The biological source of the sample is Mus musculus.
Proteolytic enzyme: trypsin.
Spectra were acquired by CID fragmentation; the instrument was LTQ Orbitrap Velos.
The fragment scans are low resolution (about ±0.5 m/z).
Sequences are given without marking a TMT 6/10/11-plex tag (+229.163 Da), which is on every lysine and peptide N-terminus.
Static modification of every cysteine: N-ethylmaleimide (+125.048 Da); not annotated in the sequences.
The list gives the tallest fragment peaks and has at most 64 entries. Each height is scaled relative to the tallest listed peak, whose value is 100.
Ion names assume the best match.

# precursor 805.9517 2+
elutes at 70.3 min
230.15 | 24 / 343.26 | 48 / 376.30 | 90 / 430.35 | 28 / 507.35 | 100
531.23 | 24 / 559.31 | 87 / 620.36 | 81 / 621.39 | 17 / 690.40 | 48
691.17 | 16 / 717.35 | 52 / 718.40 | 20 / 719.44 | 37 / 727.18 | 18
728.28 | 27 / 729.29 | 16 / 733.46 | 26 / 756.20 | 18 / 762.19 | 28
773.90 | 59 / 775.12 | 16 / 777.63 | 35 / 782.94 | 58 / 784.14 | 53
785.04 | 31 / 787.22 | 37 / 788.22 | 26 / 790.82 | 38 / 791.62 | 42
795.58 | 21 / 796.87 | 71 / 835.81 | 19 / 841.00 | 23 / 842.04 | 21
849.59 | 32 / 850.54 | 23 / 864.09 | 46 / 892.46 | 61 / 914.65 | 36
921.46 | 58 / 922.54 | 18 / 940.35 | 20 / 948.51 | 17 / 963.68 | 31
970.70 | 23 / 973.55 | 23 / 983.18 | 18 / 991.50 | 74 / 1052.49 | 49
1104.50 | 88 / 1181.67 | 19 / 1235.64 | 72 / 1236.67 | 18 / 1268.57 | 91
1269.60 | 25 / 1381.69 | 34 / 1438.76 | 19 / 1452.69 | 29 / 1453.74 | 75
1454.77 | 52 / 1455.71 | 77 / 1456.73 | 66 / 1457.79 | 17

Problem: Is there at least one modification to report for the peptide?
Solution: No, none.

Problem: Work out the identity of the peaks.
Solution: 376.30: y1 +K, 507.35: y2 +M, 620.36: y3 +L, 719.44: y4 +V, 921.46: y6 +DS, 1052.49: y7 +M, 1181.67: y8 +E, 1268.57: y9 +S, 343.26: b1 +L, 430.35: b2 +S, 559.31: b3 +E, 690.40: b4 +M, 892.46: b6 +DS, 991.50: b7 +V, 1104.50: b8 +L, 1235.64: b9 +M, 973.55: b7-H2O, 531.23: a3, 796.87: p-H2O++, 621.39: y3 isotope, 922.54: y6 isotope, 1236.67: b9 isotope, 1269.60: y9 isotope

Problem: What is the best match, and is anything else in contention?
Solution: LSEMDSVLMK (prob. 99%)

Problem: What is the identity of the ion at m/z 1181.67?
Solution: It is y8 at m/z 1181.67: the last 8 residues (EMDSVLMK), charge 1+.